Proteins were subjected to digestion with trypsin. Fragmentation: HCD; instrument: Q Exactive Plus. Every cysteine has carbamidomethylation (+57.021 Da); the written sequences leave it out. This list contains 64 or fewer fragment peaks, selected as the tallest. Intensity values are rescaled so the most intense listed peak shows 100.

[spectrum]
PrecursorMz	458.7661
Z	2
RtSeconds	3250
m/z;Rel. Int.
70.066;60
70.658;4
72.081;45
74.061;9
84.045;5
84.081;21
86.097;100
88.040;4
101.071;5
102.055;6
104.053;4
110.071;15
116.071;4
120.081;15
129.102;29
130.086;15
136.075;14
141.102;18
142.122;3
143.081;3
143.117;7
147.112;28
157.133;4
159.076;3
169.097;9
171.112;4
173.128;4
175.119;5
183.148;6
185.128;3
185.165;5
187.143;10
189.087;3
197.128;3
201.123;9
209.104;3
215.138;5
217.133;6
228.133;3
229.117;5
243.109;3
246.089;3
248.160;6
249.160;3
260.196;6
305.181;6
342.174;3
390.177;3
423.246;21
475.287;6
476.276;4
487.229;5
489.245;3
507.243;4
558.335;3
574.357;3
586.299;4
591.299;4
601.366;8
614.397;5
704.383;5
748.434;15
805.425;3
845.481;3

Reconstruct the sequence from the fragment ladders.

Neutral mass 915.518 Da (precursor m/z 458.7661, 2+).

y series, C-terminal end first, starting from the mass of water plus a proton (19.018):
y1 147.112: +128.094 = K
y2 260.196: +113.084 = L/I
y 601.366: +341.170 = residues not identified by this step
y 748.434: +147.068 = F
y 845.481: +97.047 = P
What is left from the last y ion to MH+: 71.04 = A

These singly charged ions give only part of the sequence: APF<gap 341.170>LK. L is written for L/I.

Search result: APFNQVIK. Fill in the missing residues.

Gap 341.170 -> NQV (341.170)
The whole peptide comes to 915.518 Da, against 915.518 measured.

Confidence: 0.95
Explained peaks:
- P immonium, 70.066
- V immonium, 72.081
- Q-NH3 immonium, 84.045
- K-NH3 immonium, 84.081
- L/I immonium, 86.097
- Q immonium, 101.071
- F immonium, 120.081
- y1-H2O, 129.102
- y1-NH3, 130.086
- a2, 141.102
- y1, 147.112
- b2, 169.097
- int(QV), 228.133
- int(NQ), 243.109
- y2, 260.196
- int(NQV), 342.174
- int(FNQ), 390.177
- y7 2+, 423.246
- int(PFNQ), 487.229
- int(FNQV), 489.245
- int(PFNQV), 586.299
- y5, 601.366
- y6, 748.434
- y7, 845.481